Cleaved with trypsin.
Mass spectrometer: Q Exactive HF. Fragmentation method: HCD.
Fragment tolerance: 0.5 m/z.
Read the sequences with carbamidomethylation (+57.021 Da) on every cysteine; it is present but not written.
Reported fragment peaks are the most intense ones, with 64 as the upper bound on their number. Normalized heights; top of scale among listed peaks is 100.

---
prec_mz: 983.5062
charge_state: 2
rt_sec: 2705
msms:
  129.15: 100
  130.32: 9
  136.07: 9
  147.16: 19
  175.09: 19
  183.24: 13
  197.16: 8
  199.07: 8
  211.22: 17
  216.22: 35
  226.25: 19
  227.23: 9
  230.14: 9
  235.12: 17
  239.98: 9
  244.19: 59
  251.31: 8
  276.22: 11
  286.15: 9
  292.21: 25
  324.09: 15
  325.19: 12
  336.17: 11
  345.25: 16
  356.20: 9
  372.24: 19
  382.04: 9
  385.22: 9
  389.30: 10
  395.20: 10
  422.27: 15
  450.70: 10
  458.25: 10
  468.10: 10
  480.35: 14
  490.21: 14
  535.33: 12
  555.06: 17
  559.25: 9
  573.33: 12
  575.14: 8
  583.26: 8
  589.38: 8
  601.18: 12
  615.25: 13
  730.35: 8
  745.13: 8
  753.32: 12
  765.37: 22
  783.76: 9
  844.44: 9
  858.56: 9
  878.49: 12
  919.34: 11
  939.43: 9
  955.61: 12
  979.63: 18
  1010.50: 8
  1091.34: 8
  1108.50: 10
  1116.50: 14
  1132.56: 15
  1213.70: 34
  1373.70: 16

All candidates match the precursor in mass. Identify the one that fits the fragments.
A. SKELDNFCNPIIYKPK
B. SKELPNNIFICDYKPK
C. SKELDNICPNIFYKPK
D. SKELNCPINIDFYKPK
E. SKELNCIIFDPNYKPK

A.

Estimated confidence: almost certain, 99%
Explained peaks:
147.16 → y1
244.19 → y2
372.24 → y3
535.33 → y4
858.56 → y7
1132.56 → y9
216.22 → b2
345.25 → b3
458.25 → b4
573.33 → b5
1108.50 → b9
129.15 → y1-H2O
226.25 → y2-H2O
955.61 → y8-NH3
199.07 → b2-NH3
136.07 → imm(Y)